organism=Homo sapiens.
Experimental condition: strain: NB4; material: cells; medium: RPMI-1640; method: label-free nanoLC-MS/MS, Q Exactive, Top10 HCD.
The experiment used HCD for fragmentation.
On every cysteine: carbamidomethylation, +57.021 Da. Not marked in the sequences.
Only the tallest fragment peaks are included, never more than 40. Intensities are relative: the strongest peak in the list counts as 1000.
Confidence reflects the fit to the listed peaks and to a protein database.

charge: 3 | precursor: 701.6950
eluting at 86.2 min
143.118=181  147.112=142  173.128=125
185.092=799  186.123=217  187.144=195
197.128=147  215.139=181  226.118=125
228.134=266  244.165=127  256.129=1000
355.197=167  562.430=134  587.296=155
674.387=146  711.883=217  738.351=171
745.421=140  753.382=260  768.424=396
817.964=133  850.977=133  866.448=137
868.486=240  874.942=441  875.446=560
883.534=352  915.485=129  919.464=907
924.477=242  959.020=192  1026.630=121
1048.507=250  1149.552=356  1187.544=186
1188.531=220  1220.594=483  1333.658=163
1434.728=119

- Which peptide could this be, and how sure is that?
  (+42.01)-AAAVGSVATLATEPGEDAFRK (prob. 0.99)

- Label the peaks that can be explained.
  b_3: 256.129
y_8: 919.464
b_2: 185.092
y_17²⁺ isotope: 875.446
y_11: 1220.594
y_17²⁺: 874.942
y_10: 1149.552
a_3: 228.134
y_14²⁺: 753.382
y_9: 1048.507
y_18²⁺: 924.477
internal TL-CO: 187.144
internal TL: 215.139
b_4: 355.197
internal TL-H2O: 197.128
y_1: 147.112
y_13: 1434.728

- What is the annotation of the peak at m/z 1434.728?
  The peak at m/z 1434.728 is assigned to y_13, which represents the last 13 residues (TLATEPGEDAFRK), charge 1+.